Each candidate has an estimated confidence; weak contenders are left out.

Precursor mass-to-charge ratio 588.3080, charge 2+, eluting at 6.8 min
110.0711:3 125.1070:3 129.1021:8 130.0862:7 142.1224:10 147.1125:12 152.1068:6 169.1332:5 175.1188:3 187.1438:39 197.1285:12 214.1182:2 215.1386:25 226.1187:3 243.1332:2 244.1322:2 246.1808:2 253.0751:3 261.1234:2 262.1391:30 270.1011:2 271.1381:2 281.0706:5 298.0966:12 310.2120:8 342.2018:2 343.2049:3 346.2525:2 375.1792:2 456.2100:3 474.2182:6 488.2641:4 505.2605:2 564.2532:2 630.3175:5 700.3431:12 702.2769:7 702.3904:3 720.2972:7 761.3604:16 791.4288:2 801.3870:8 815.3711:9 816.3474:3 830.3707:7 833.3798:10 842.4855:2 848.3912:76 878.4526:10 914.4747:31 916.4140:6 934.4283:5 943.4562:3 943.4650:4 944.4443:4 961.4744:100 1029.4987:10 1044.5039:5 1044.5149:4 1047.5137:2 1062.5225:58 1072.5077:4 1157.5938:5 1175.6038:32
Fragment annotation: [(129.1021, "y1-H2O"), (130.0862, "y1-NH3"), (147.1125, "y1"), (187.1438, "a2"), (197.1285, "b2-H2O"), (215.1386, "b2"), (262.1391, "y2"), (310.2120, "b3-H2O"), (375.1792, "internal-SMR"), (456.2100, "y4-H2O"), (474.2182, "y4"), (488.2641, "internal-LSMR"), (630.3175, "y5"), (702.3904, "b6"), (761.3604, "y6"), (848.3912, "y7"), (914.4747, "b8"), (943.4650, "y8-H2O"), (944.4443, "y8-NH3"), (961.4744, "y8"), (1029.4987, "b9"), (1044.5149, "y9-H2O"), (1062.5225, "y9"), (1175.6038, "prec")]
Sequences that fit:
#1 LTLSMRPDDK: 0.99
Mods: none; Theoretical neutral mass: 1174.6016 Da; Matched intensity: 73%; Bonds covered: 8 of 9; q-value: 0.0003; Measured neutral mass: 1174.601 Da

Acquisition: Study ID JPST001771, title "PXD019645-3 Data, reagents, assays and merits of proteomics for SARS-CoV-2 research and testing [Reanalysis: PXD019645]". Recorded for this sample: material: cells. enzyme=trypsin. Spectra from Orbitrap Fusion Lumos.